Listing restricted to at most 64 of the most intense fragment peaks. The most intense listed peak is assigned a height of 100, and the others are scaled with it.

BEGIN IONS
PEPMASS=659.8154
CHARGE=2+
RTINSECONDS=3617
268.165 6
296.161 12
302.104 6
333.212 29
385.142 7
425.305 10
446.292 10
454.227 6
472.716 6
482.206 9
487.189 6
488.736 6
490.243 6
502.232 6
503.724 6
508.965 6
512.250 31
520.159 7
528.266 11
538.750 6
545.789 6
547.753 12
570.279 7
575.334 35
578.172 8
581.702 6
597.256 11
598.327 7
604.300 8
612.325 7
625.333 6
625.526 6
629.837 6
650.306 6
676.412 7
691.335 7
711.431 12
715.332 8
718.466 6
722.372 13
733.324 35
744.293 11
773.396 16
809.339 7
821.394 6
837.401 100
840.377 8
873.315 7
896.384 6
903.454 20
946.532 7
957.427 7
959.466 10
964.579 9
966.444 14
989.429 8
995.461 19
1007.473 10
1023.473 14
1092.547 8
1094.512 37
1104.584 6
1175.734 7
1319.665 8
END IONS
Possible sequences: {"[-17.0265]-QLAGEDM[+15.9949]EISVK": 0.99}
Calculated monoisotopic mass: 1317.6122 Da
Mass error: +3.0 ppm
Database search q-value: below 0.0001
Protein: Calpain-1 catalytic subunit (CAPN1, P07384)
Species: Homo sapiens
Neutral mass: 1317.616 Da
Order not fixed by the main ion series: S10-K12
What each peak is: a3 268.165, b3 296.161, y3 333.212, y4 446.292, y9-NH3²⁺ 503.724, y10-H2O²⁺ 538.750, y10²⁺ 547.753, y5 575.334, b6 597.256, y11²⁺ 604.300, y6 722.372, b7 744.293, y7 837.401, b8 873.315, y9-CH4SO 959.466, y8 966.444, y9 1023.473, y10 1094.512

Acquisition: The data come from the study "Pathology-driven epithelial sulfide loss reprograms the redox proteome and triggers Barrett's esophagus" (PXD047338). The sample was prepared from Homo sapiens. Experimental condition: material: esophageal biopsy. Protein digestion was performed with trypsin. Mass spectrometer used: timsTOF Pro 2.